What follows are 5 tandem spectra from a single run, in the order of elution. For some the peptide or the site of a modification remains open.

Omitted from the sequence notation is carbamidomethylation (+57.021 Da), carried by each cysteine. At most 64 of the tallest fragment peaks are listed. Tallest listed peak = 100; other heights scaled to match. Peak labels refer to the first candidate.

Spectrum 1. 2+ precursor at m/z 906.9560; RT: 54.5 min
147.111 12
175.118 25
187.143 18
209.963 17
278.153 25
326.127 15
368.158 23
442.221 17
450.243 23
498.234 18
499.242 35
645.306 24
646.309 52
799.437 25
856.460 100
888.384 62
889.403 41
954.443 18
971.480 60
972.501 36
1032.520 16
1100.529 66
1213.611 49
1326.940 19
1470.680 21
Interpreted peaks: no ion series assigned
Potential peptides: unassigned
Precursor neutral mass: 1811.897 Da

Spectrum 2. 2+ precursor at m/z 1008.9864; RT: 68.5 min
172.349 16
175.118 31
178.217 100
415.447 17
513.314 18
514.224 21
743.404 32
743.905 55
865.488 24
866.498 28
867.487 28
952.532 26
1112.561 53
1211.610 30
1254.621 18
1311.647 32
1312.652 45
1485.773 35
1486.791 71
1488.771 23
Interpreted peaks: no ion series assigned
Potential peptides: unidentified
Precursor neutral mass: 2015.958 Da

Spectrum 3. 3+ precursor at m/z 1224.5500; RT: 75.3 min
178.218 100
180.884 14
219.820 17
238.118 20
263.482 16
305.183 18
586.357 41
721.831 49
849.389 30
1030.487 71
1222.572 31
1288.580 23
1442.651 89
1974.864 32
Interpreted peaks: no ion series assigned
Potential peptides: not identified
Precursor neutral mass: 3670.628 Da

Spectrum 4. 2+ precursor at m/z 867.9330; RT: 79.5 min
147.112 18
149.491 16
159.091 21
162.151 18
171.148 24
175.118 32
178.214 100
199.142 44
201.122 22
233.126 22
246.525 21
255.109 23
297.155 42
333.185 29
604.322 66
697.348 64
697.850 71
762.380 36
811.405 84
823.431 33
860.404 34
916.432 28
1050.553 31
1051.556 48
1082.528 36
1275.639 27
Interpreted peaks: no ion series assigned
Potential peptides: not identified
Precursor neutral mass: 1733.851 Da

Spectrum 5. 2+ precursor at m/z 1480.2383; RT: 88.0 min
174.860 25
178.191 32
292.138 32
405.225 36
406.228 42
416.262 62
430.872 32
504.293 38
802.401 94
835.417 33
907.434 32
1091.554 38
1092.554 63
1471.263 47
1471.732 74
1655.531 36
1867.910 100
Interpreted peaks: no ion series assigned
Potential peptides: not identified
Precursor neutral mass: 2958.462 Da
Part of the spectrum fits: GPHLVQSDGTVPFWAHAGNAIPSSDQIR (2+), giving 292.138 b3, 405.225 b4, 416.262 y3, 504.293 b5, 802.401 y7, 1091.554 b11

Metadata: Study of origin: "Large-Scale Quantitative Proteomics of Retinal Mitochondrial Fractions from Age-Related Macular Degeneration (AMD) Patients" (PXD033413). Source organism: Homo sapiens. Experimental condition: material: retinal pigment epithelium, organelle-enriched fraction; clinical group: no AMD (Minnesota Grading System stage 1). Protein cleavage by trypsin. For these measurements the instrument was Orbitrap Fusion Lumos.